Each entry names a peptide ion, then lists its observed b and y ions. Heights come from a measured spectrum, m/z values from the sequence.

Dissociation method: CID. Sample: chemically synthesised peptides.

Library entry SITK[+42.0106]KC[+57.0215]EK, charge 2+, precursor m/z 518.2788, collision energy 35
201.1234 <1000> <b2+>
276.1554 <400> <y2+>
300.6894 <200> <b5++>
302.1711 <400> <b3+>
367.6969 <400> <y5++>
380.7047 <200> <b6++>
418.2207 <10000> <y6++>
436.1860 <2100> <y3+>
445.2260 <100> <b7++>
472.2766 <300> <b4+>
474.7628 <700> <y7++>
564.2810 <1801> <y4+>
600.3715 <300> <b5+>
734.3865 <1801> <y5+>
760.4022 <400> <b6+>
835.4342 <6099> <y6+>
889.4448 <1400> <b7+>

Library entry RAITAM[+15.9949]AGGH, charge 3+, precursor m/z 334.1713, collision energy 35
156.0768 <1097> <y1+>
171.1184 <488> <b3++>
213.0982 <1586> <y2+>
244.5997 <8047> <y5++>
257.1608 <610> <b5++>
270.1197 <4268> <y3+>
280.1183 <1464> <y6++>
341.1568 <10000> <y4+>
366.1971 <2561> <b7++>
387.1842 <732> <y8++>
394.7078 <122> <b8++>
422.7027 <244> <y9++>
442.2773 <1342> <b4+>
488.1922 <3538> <y5+>
513.3143 <5488> <b5+>
559.2293 <244> <y6+>
660.2770 <488> <y7+>

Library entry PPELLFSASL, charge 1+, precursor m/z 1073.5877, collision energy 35
324.1554 <2400> <b3+>
437.2395 <4600> <b4+>
524.2715 <500> <y5+>
550.3235 <8198> <b5+>
637.3555 <1500> <y6+>
697.3920 <8599> <b6+>
750.4396 <800> <y7+>
784.4240 <4399> <b7+>
855.4611 <10000> <b8+>
879.4822 <1400> <y8+>
942.4931 <6299> <b9+>
976.5350 <1400> <y9+>

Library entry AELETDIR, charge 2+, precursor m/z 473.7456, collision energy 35
175.1190 <200> <y1+>
201.0870 <5098> <b2+>
252.6425 <200> <y4++>
288.2030 <3301> <y2+>
314.1711 <1899> <b3+>
317.1638 <300> <y5++>
373.7058 <4700> <y6++>
403.2299 <1100> <y3+>
438.2271 <1899> <y7++>
443.2137 <3899> <b4+>
504.2776 <2800> <y4+>
544.2613 <400> <b5+>
633.3203 <4299> <y5+>
659.2883 <1600> <b6+>
746.4043 <10000> <y6+>
772.3723 <400> <b7+>

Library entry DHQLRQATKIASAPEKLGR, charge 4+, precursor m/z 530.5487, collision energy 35
175.1190 <833> <y1+>
232.1404 <417> <y2+>
253.0931 <2084> <b2+>
345.2245 <2500> <y3+>
350.2110 <6250> <y6++>
381.1517 <833> <b3+>
385.7296 <417> <y7++>
425.2199 <833> <b7++>
429.2456 <833> <y8++>
464.7642 <1666> <y9++>
473.3195 <2500> <y4+>
474.2600 <1250> <b13+++>
475.7438 <833> <b8++>
494.2358 <833> <b4+>
506.6110 <833> <b14+++>
539.7913 <833> <b9++>
542.6530 <833> <y15+++>
549.6251 <417> <b15+++>
580.3477 <2917> <y16+++>
585.3537 <1666> <y11++>
592.3235 <833> <b16+++>
596.3333 <833> <b10++>
602.3621 <1250> <y5+>
623.0339 <10000> <y17+++>
630.0181 <833> <b17+++>
631.8518 <833> <b11++>
635.8775 <3333> <y12++>
649.0253 <417> <b18+++>
671.3961 <417> <y13++>
675.3679 <417> <b12++>
699.4148 <4167> <y6+>
710.8864 <2500> <b13++>
735.4254 <2084> <y14++>
770.4519 <417> <y7+>
823.9341 <1666> <b15++>
857.4839 <417> <y8+>
928.5211 <417> <y9+>

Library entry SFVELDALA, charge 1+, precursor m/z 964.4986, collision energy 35
576.3028 <200> <b5+>
631.3297 <100> <y6+>
691.3297 <400> <b6+>
762.3668 <2800> <b7+>
875.4509 <10000> <b8+>

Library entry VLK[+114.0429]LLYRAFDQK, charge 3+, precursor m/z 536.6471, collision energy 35
213.1598 <500> <b2+>
228.1525 <200> <b3++>
275.1714 <1700> <y2+>
284.6945 <200> <b4++>
341.2365 <300> <b5++>
382.7061 <200> <y6++>
390.1983 <300> <y3+>
422.7682 <800> <b6++>
455.2976 <1300> <b3+>
464.2378 <800> <y7++>
500.8188 <700> <b7++>
520.7798 <1300> <y8++>
568.3817 <400> <b4+>
577.3218 <2700> <y9++>
608.3038 <300> <y5+>
609.8715 <1200> <b9++>
667.3850 <3401> <b10++>
681.4658 <700> <b5+>
698.3908 <10000> <y10++>
731.4142 <800> <b11++>
754.9328 <1300> <y11++>
764.4050 <200> <y6+>
844.5291 <300> <b6+>

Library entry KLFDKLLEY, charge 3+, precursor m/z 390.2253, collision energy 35
182.0812 <2000> <y1+>
311.1237 <300> <y2+>
316.6920 <200> <b5++>
373.2340 <500> <b6++>
424.2078 <100> <y3+>
429.7760 <2100> <b7++>
494.2973 <10000> <b8++>
504.2816 <100> <b4+>
632.3766 <100> <b5+>

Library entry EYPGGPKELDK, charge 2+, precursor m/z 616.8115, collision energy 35
293.1132 <200> <b2+>
375.2238 <300> <y3+>
470.7585 <10000> <y9++>
543.7587 <100> <b10++>
552.2902 <1300> <y10++>
729.4141 <200> <y6+>
786.4356 <100> <y7+>
843.4570 <300> <y8+>
858.3992 <100> <b8+>
940.5098 <1801> <y9+>
1086.5103 <400> <b10+>

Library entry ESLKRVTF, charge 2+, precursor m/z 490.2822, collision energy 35
166.0863 <2856> <y1+>
267.1339 <2856> <y2+>
382.2449 <4285> <y6++>
407.7427 <10000> <b7++>
425.7609 <10000> <y7++>
458.2609 <4285> <b4+>
522.3035 <4285> <y4+>
650.3984 <4285> <y5+>

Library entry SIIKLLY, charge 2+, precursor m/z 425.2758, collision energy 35
182.0812 <1200> <y1+>
201.1234 <3000> <b2+>
295.1652 <100> <y2+>
314.2074 <300> <b3+>
334.7389 <100> <b6++>
381.7598 <200> <y6++>
408.2493 <200> <y3+>
536.3442 <800> <y4+>
555.3865 <200> <b5+>
649.4283 <10000> <y5+>
668.4705 <2400> <b6+>